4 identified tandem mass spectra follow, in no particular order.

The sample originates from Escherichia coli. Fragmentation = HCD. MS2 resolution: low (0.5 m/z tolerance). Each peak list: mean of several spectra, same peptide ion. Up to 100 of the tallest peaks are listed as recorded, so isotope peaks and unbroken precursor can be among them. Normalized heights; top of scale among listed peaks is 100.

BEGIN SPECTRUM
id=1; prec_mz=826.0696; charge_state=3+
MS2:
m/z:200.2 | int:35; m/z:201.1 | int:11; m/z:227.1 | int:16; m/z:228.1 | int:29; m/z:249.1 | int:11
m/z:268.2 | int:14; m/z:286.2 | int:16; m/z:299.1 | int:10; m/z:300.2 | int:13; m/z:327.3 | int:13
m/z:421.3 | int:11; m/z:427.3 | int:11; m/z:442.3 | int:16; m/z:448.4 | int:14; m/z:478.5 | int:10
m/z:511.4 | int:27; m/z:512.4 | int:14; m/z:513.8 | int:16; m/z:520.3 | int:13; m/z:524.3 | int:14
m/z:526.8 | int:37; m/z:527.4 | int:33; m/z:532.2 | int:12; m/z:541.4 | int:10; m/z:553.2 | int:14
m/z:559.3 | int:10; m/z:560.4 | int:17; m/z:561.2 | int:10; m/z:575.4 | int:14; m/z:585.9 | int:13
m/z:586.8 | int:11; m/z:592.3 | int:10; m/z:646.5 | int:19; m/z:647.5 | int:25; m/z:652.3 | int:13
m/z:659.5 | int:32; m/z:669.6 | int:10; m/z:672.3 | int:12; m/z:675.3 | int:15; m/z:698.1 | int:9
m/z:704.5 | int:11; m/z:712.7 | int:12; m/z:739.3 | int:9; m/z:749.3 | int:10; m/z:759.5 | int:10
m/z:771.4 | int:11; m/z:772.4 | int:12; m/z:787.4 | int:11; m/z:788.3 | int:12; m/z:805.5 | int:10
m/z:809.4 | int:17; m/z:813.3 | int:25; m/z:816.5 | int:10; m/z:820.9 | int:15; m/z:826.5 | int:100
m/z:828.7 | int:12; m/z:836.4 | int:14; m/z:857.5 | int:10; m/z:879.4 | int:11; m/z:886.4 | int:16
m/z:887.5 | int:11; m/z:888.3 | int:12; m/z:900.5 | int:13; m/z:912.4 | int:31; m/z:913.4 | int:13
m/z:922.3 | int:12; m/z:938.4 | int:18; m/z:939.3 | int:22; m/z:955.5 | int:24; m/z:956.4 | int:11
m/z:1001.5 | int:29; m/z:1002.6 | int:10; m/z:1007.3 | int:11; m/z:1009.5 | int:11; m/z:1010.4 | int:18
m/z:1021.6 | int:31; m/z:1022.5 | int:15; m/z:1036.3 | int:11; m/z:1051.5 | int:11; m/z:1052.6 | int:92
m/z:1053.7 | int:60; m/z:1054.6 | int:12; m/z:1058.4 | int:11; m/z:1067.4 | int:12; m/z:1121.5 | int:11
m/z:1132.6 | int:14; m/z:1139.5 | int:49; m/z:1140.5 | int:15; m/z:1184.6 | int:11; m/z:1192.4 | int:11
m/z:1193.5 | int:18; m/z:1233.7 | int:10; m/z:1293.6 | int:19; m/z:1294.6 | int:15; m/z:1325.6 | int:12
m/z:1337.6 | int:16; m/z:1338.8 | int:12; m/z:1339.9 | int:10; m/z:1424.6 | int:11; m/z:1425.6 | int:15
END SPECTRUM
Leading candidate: NIVDGN(+0.98)HQMEPGMPESFNVL(+6.02)LK
Estimated probability: 98%
Modified residues: deamidation on N6 and a heavy SILAC label on L20
Assignments:
y9 1052.6
y9 isotope 1053.7
b10 1139.5
y9^2 526.8
a2 200.2
b2 228.1
b12^2 647.5
y8 955.5
b12 1293.6
b9 1010.4
b4 442.3
y12 1337.6
b10 isotope 1140.5
b12 isotope 1294.6
y5-NH3 575.4
y12 isotope 1338.8
b8 879.4
b13 1424.6
y8 isotope 956.4
b10-H2O 1121.5
y5 or y10^2 592.3
y12^2 669.6
y4 or y8^2 478.5

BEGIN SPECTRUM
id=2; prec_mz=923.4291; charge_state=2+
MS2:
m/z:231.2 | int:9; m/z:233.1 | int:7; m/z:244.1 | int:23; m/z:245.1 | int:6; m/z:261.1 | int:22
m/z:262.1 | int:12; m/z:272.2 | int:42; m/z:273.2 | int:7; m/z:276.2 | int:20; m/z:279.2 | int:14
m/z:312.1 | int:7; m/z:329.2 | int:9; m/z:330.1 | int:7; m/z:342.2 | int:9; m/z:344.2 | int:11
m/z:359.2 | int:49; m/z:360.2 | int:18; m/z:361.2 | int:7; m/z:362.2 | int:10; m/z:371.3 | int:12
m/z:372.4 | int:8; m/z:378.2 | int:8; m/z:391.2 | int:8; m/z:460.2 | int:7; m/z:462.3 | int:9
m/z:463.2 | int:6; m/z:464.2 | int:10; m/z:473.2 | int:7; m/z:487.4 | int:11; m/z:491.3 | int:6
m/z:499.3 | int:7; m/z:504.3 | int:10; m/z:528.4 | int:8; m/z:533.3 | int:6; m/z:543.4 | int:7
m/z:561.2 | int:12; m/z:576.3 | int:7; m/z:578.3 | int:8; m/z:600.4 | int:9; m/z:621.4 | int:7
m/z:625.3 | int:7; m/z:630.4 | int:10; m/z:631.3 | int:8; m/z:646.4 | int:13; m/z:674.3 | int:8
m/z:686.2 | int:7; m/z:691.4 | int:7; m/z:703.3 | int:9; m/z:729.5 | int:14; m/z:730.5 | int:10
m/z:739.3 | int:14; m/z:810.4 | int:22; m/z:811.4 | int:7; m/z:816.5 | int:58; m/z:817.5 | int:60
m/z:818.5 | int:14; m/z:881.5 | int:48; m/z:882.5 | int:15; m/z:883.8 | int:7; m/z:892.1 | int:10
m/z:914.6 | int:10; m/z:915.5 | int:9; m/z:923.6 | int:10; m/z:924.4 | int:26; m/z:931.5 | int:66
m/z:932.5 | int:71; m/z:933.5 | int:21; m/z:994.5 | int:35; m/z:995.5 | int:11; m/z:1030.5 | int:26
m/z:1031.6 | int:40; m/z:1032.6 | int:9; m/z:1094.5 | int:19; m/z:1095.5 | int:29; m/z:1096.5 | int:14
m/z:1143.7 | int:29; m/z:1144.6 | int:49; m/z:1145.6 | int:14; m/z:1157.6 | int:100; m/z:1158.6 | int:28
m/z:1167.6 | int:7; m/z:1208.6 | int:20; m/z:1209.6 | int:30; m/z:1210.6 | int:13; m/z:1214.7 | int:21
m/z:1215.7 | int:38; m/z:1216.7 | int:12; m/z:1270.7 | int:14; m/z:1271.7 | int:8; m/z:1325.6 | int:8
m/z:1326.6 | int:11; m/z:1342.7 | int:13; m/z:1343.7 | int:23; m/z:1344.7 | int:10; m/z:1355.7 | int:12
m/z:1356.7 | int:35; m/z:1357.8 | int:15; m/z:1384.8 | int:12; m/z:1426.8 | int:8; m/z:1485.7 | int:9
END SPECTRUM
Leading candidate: LM(+15.99)TEFNYN(+0.98)SVMQVPR
Estimated probability: 99%
Modified residues: oxidation on M2 and deamidation on N8
Assignments:
y8 931.5
y7 816.5
y2 272.2
b8 1030.5
b2 261.1
y10 1208.6
y9 1094.5
y6 729.5
y3 371.3
y11 1355.7
b3-H2O 344.2
y5 630.4
b3 362.2
parent-H2O^2 914.6
y4 499.3
a2 233.1
b4-H2O 473.2
b4 491.3

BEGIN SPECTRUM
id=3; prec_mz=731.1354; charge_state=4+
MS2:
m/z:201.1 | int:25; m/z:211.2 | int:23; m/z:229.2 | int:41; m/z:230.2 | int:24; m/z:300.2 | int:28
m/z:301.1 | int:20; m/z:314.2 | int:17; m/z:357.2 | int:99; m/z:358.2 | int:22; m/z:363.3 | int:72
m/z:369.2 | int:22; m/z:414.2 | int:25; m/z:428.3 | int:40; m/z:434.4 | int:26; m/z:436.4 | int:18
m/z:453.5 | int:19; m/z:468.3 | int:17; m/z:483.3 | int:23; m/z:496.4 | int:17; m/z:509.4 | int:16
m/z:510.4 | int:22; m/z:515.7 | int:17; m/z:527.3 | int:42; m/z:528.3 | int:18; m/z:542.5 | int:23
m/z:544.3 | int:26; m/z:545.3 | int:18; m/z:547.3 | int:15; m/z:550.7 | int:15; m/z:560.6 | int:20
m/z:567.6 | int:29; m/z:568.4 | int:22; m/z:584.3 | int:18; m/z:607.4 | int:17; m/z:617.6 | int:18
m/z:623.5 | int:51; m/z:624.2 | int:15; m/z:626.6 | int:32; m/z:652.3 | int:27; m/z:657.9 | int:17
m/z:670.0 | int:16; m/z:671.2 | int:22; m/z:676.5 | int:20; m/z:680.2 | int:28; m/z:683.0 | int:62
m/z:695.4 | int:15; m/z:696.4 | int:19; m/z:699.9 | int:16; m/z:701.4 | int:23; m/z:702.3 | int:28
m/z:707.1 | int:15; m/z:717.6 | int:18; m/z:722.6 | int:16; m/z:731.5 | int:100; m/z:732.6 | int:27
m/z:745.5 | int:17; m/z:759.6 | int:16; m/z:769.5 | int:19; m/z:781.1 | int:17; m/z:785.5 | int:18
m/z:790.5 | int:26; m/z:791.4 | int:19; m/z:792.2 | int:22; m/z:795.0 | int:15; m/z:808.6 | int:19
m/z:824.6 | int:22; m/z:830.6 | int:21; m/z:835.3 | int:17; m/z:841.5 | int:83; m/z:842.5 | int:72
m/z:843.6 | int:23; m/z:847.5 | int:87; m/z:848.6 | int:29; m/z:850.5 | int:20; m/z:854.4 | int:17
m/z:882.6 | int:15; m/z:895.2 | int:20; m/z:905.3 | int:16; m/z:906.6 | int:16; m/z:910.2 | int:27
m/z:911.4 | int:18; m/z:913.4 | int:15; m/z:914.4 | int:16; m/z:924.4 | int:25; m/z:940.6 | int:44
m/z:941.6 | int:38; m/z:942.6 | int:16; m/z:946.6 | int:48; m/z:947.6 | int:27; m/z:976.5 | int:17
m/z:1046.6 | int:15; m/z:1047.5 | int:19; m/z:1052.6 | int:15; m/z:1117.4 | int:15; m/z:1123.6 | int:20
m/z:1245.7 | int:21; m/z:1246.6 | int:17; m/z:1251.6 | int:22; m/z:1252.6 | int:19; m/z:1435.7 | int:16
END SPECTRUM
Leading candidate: LDANLKDFEAQL(+6.02)ASTETQVGNELAPLK
Estimated probability: 99%
Modified residues: a heavy SILAC label on L12
Assignments:
y3 357.2
y8 841.5
b12^2 683.0
b11^2 623.5
y9 940.6
b5 527.3
b2 229.2
y4 428.3
b3 300.2
a2 201.1
b4 414.2
y3 isotope 358.2
b11 1245.7
b5 isotope 528.3
b11 isotope 1246.6
b13 1435.7
b9 1046.6

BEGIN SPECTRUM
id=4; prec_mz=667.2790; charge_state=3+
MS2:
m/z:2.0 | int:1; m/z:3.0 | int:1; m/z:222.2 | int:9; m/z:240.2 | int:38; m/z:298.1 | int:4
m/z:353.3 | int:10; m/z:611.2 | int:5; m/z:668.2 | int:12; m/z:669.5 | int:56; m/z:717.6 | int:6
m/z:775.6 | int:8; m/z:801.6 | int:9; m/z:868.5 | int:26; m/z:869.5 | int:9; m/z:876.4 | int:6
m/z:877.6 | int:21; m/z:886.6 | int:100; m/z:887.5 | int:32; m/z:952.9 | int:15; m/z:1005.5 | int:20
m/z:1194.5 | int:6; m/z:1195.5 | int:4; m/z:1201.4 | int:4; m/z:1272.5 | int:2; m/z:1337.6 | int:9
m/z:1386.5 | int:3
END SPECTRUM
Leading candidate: PMFGDN(+0.98)GSGMHC(+57.02)HMSL(+6.02)SK
Estimated probability: 90%
Modified residues: deamidation on N6, carbamidomethylation on C12 and a heavy SILAC label on L16
Assignments:
y16^2 886.6
y12^2 669.5
y7 868.5
y16-H2O^2 877.6
y8 1005.5
y3 353.3
y7 isotope 869.5
y12 1337.6
y14-H2O^2 775.6